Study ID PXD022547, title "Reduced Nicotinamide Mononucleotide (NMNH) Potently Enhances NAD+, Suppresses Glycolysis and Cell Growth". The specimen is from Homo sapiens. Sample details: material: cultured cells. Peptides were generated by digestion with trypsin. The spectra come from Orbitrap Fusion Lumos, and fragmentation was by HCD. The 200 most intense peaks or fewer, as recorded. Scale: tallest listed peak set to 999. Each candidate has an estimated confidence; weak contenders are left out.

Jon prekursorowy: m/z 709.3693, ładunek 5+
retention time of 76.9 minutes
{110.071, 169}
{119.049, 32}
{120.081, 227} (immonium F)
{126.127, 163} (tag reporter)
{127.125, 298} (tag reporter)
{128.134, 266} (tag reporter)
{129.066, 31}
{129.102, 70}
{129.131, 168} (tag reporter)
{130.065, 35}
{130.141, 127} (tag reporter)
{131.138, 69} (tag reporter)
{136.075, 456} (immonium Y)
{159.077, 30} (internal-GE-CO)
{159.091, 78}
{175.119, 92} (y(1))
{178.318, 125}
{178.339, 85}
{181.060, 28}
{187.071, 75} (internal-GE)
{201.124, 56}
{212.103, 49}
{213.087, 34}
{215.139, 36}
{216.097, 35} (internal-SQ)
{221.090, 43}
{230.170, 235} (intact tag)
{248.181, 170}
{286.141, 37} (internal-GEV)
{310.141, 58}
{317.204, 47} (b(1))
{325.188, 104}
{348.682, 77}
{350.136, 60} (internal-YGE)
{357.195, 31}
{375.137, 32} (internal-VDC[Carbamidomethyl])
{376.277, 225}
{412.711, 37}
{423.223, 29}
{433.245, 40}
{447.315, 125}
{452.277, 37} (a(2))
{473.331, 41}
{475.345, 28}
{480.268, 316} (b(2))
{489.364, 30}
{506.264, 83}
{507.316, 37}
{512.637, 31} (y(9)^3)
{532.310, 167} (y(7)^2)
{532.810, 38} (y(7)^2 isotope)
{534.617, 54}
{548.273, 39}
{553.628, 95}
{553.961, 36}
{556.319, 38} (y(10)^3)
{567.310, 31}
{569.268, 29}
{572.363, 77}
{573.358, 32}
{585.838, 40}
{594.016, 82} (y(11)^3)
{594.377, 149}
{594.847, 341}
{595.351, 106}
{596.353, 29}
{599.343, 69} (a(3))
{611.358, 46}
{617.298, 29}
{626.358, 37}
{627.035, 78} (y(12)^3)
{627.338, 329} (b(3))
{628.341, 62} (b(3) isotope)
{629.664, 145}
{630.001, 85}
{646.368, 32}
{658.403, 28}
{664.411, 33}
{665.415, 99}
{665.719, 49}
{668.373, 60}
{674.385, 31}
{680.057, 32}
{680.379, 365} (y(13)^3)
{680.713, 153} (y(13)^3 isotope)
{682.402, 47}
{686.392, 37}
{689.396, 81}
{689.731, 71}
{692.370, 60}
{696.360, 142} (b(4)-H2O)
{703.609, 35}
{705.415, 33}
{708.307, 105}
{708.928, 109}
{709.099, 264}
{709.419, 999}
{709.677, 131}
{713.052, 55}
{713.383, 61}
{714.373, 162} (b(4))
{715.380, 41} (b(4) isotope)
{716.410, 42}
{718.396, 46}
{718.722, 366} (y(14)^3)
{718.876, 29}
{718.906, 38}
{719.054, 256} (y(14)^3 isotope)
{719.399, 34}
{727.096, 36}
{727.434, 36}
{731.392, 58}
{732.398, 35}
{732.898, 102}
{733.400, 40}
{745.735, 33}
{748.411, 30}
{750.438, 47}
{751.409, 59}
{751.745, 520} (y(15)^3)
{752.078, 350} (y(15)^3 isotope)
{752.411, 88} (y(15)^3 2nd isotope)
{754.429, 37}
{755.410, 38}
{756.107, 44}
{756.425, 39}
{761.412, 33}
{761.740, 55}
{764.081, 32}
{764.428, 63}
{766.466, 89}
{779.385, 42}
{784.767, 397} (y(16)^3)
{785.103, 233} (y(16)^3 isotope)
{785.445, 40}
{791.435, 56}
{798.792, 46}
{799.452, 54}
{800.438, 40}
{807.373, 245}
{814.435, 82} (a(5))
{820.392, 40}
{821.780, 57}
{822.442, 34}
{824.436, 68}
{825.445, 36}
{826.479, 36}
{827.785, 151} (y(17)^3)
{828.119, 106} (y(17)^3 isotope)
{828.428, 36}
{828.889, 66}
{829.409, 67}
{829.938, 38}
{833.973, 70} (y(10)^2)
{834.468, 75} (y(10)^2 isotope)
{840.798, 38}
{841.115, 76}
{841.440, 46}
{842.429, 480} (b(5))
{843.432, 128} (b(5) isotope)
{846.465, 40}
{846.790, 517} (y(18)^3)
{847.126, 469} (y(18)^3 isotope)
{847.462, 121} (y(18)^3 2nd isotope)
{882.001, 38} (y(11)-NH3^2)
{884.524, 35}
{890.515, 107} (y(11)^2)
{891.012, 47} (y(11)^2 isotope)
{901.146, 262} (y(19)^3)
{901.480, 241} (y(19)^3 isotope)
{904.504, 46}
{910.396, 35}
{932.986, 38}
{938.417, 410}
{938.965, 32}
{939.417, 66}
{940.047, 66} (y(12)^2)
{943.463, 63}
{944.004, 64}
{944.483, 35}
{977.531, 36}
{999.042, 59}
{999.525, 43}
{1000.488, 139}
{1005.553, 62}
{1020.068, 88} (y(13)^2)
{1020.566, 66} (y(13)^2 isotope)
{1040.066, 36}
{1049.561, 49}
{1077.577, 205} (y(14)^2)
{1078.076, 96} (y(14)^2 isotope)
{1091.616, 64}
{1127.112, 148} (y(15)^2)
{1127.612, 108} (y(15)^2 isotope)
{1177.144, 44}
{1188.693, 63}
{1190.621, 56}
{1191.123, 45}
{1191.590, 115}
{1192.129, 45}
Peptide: [TMT6plex]-SYFSQYGEVVDC[Carbamidomethyl]VIMK[TMT6plex]DK[TMT6plex]TTNQSR
Match confidence: near certain
Precursor mass error: -1.5 ppm
Explained intensity: 51%
Bonds covered: 17 of 23
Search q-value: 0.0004